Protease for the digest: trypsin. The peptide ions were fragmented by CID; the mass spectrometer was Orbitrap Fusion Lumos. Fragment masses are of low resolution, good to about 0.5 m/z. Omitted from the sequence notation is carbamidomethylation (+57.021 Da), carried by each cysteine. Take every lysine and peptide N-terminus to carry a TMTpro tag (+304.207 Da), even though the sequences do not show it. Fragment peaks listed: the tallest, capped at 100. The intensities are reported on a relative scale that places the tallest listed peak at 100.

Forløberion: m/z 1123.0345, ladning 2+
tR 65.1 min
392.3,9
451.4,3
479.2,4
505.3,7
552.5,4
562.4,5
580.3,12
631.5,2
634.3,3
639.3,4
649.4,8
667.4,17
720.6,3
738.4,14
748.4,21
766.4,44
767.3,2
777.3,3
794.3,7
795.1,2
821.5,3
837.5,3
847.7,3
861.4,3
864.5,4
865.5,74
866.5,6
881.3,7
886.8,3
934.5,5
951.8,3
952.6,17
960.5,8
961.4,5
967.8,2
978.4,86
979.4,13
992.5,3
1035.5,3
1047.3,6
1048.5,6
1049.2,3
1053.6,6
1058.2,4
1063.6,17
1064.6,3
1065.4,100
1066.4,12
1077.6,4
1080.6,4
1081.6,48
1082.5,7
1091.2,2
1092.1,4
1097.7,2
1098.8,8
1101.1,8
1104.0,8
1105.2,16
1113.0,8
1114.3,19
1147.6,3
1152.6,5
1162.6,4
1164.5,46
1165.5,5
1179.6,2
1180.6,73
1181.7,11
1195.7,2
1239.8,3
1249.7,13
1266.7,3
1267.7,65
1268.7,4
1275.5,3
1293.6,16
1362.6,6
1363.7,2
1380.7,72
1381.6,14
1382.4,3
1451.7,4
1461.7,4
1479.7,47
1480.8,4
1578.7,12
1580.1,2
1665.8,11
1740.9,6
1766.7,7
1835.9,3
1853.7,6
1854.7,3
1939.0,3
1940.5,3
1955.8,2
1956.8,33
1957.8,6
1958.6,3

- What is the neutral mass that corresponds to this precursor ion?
  2244.054 Da, calculated as (m/z − 1.00728) × 2.

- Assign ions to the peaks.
  * 392.3 = b1
* 451.4 = a2
* 479.2 = b2
* 505.3 = y4
* 562.4 = b3-H2O
* 580.3 = b3
* 634.3 = y5
* 639.3 = a4
* 649.4 = b4-H2O
* 667.4 = b4
* 738.4 = a5
* 748.4 = b5-H2O
* 766.4 = b5
* 767.3 = b5 M+1
* 777.3 = y6-NH3
* 794.3 = y6
* 795.1 = y6 M+1
* 837.5 = a6
* 865.5 = b6
* 866.5 = b6 M+1
* 881.3 = y7
* 934.5 = b7-H2O
* 952.6 = b7
* 960.5 = y8-H2O
* 978.4 = y8
* 979.4 = y8 M+1
* 1047.3 = y9-H2O
* 1053.6 = a8
* 1063.6 = b8-H2O
* 1065.4 = y9
* 1066.4 = y9 M+1
* 1081.6 = b8
* 1082.5 = b8 M+1
* 1114.3 = p-H2O++
* 1152.6 = a9
* 1162.6 = b9-H2O
* 1164.5 = y10
* 1165.5 = y10 M+1
* 1180.6 = b9
* 1181.7 = b9 M+1
* 1249.7 = b10-H2O
* 1267.7 = b10
* 1268.7 = b10 M+1
* 1275.5 = y11-H2O
* 1293.6 = y11
* 1362.6 = y12-H2O
* 1363.7 = y12-H2O M+1
* 1380.7 = y12
* 1381.6 = y12 M+1
* 1451.7 = b12
* 1461.7 = y13-H2O
* 1479.7 = y13
* 1480.8 = y13 M+1
* 1578.7 = y14
* 1665.8 = y15
* 1740.9 = b14
* 1835.9 = y17-H2O
* 1853.7 = y17
* 1854.7 = y17 M+1
* 1939.0 = b16-H2O
* 1956.8 = b16
* 1957.8 = b16 M+1

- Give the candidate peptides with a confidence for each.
  #1 SSTSVVSEVSPSCETDNR, probability 99%

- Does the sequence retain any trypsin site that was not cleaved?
  No, none.